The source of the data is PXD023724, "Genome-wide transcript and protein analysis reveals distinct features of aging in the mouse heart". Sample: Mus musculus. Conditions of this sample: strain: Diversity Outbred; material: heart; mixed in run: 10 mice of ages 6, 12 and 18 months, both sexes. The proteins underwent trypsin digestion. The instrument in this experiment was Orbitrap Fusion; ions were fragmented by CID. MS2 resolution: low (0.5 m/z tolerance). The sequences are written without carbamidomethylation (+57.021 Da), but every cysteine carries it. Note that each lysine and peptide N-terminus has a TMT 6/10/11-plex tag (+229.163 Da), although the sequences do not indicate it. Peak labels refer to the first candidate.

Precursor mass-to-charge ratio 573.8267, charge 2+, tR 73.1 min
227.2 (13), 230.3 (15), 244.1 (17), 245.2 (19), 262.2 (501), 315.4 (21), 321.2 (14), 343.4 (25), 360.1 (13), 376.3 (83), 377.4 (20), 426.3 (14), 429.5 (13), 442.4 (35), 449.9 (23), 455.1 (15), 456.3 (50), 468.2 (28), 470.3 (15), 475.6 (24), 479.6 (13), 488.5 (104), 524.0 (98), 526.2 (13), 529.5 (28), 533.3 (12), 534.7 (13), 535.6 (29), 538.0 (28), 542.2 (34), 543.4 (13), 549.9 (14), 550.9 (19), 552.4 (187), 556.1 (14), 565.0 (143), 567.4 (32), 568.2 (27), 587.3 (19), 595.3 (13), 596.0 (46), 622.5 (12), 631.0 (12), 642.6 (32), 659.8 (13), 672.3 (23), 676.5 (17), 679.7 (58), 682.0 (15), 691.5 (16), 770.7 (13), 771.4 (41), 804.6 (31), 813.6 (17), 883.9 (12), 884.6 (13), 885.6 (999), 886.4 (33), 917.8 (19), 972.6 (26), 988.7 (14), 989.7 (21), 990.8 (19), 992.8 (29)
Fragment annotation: {"262.2": "y2 +SR", "804.6": "y6", "343.4": "b1 +L", "456.3": "b2 +L", "642.6": "b3 +W", "885.6": "b5 +QD", "972.6": "b6 +S", "315.4": "a1", "565.0": "p-H2O++"}
First choice: LLWQDSR - 98%
Modified residues: only the fixed ones | Chemical formula: C49[13C]4H84N13[15N]O14 | Calculated monoisotopic mass: 1145.6396 Da | Precursor mass error: -0.7 ppm | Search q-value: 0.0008 | Stretches of unproven order: Q4-D5